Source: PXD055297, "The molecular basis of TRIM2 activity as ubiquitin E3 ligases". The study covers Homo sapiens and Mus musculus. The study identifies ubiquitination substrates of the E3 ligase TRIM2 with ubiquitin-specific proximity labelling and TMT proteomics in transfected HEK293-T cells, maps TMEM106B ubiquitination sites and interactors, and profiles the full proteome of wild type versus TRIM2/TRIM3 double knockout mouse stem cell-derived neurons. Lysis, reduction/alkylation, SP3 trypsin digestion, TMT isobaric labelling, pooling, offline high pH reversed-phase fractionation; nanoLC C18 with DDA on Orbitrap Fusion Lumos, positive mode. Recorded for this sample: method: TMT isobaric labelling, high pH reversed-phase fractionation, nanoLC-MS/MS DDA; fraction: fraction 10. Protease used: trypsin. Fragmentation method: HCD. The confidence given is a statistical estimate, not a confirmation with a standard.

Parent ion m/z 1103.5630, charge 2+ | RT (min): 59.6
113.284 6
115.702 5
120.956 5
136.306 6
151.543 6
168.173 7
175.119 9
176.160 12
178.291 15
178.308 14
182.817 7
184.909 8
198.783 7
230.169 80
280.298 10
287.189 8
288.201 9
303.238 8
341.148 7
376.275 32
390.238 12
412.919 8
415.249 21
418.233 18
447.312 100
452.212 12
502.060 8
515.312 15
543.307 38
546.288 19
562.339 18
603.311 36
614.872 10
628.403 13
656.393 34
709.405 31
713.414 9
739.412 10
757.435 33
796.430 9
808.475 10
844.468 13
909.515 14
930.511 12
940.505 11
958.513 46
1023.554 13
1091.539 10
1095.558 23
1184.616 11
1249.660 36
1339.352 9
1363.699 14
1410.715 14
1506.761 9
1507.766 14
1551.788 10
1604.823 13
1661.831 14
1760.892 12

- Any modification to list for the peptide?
  Yes, it carries a TMT 6/10/11-plex tag on the N-terminus.

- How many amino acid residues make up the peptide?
  The peptide is 19 residues long.

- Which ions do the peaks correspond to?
  175.119 = y1, 288.201 = y2, 739.412 = y6, 796.430 = y7, 909.515 = y8, 1184.616 = y11, 1506.761 = y14, 287.189 = b1, 418.233 = b2, 546.288 = b3, 603.311 = b4, 1410.715 = b12, 1661.831 = b15, 390.238 = a2, 230.169 = cleaved tag, 1507.766 = y14 13C

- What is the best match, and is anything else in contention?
  [TMT6plex]-GMQGPPPQGSMLGPPQELR
Certainty: 99%

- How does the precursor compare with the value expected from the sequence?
  The calculated value is m/z 1103.5691, and the resulting error is -5.6 ppm.

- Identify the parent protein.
  pre-mRNA 3' end processing protein WDR33 (WDR33, Q9C0J8, Homo sapiens), residues 835 to 853; the same sequence is also encoded elsewhere (other genes: 1).